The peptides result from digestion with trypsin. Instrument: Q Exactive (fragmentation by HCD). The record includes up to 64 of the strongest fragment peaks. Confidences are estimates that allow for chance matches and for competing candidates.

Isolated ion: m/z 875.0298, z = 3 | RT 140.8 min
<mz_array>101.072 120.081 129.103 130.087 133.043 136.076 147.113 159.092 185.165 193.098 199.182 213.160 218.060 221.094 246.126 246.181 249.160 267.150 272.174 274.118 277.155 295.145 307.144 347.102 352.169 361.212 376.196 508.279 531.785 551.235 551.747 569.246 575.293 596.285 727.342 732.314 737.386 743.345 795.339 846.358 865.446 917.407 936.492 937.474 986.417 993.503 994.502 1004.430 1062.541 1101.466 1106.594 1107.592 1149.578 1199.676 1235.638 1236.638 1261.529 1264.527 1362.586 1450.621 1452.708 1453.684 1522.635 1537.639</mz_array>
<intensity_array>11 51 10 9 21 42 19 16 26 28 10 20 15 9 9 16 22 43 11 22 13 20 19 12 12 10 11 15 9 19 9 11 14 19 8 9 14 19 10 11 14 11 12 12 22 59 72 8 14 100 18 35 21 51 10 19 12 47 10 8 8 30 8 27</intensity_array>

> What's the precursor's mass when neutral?
2622.068 Da [(m/z − 1.00728) × 3].

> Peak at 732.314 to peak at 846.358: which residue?
A difference of 114.044 is observed; it matches asparagine (N), residue mass 114.043.

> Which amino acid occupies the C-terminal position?
Residue: lysine (K).

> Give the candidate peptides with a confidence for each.
GYDDMGPHIFQTC[+57.0215]PSANYFDC[+57.0215]K
Confidence in the match: very strong, 99%
Alternatives: none in contention

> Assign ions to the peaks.
1101.466 is y(9); 120.081 is imm F; 136.076 is imm Y; 193.098 is a(2); 986.417 is b(9); 133.043 is imm C(cam); 147.113 is y(1); 551.235 is y(9)(2+); 307.144 is y(2); 1261.529 is b(11); 846.358 is y(6); 101.072 is imm Q; 917.407 is y(7); 569.246 is y(4); 1362.586 is b(12); 129.103 is y(1)-H2O; 221.094 is b(2); 130.087 is y(1)-NH3; 732.314 is y(5); 1004.430 is y(8); 1522.635 is b(13)

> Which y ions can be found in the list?
y1, y2, y4, y5, y6, y7, y8 and y9.

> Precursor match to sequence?
Theory gives m/z 875.0277; the error is then +2.4 ppm.

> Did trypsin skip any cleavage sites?
It has none.